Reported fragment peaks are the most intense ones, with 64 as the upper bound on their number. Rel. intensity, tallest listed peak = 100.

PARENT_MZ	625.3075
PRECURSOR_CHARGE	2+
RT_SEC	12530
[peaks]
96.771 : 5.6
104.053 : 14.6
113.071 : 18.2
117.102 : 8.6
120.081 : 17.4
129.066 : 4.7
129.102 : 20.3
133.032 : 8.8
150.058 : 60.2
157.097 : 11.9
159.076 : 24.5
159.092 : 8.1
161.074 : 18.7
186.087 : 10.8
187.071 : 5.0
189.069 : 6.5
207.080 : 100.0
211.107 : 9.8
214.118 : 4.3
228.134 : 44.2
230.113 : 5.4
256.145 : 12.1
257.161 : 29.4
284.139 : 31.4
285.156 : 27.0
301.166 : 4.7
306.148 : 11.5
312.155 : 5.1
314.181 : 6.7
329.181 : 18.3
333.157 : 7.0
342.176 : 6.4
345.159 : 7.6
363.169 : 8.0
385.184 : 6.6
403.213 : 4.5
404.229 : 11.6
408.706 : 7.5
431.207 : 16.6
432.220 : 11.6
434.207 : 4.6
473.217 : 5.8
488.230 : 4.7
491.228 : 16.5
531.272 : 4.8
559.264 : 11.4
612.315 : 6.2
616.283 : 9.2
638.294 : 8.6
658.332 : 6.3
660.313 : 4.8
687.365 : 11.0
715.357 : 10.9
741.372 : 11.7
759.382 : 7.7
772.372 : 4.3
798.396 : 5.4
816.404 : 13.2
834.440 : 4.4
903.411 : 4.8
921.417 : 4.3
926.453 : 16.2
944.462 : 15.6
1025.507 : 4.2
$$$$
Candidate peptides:
  VQTPWFGAGVGM (0.98)
Calculated mass: 1248.5961 Da
Backbone bonds with an ion: 9 of 11
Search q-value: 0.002
Precursor neutral mass: 1248.600 Da
Peptide ends: one end was not made by the enzyme
Order taken from the database: V1-Q2, P4-W5
Peaks accounted for:
207.080 y2
150.058 y1
228.134 b2
284.139 internal-PW
285.156 internal-GAGV
129.102 internal-GV-28
329.181 b3
120.081 imm(F)
431.207 internal-PWF
491.228 y6
926.453 b9-18
944.462 b9
104.053 imm(M)
816.404 b7
256.145 internal-PW-28
157.097 internal-GV
741.372 b6-18
306.148 y3
559.264 internal-PWFGA
186.087 internal-GAG
211.107 b2-17
638.294 y7
159.092 imm(W)
363.169 y4
759.382 b6
345.159 y4-18
333.157 internal-FGAG
385.184 internal-TPW
189.069 y2-18
612.315 b5
798.396 b7-18
230.113 internal-QT
312.155 b3-17
488.230 internal-PWFG
129.066 internal-GA
434.207 y5
214.118 internal-GVG

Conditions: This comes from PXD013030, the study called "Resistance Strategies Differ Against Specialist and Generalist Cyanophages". Recorded for this sample: organism: Synechococcus; treatment: cyanophage infection. The protein sample was treated with trypsin for digestion. These are HCD spectra acquired on Q Exactive.